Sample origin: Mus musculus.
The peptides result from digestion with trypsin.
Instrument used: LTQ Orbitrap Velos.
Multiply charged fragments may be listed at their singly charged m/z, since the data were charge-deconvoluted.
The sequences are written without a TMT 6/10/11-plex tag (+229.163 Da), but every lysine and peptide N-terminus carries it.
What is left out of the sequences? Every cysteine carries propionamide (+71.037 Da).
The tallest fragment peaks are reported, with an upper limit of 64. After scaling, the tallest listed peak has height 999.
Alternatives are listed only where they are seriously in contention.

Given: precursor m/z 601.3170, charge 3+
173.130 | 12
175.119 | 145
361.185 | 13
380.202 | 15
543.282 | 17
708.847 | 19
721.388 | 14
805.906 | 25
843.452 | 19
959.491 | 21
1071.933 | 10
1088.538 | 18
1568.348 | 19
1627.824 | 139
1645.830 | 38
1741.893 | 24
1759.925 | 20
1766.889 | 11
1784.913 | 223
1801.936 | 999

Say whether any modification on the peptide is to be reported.
No reportable modification.

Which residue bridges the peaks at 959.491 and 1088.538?
The match is glutamate (E): gap 129.047, residue mass 129.043.

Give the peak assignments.
mz,ion
175.119,y1
361.185,y3
380.202,y6++
708.847,y12++
721.388,b10++
805.906,b12-NH3++
843.452,b5
959.491,y8
1088.538,y9
1627.824,b12
1801.936,precursor

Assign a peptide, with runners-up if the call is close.
RAQEEAERLEADR
Confidence: confident, 99%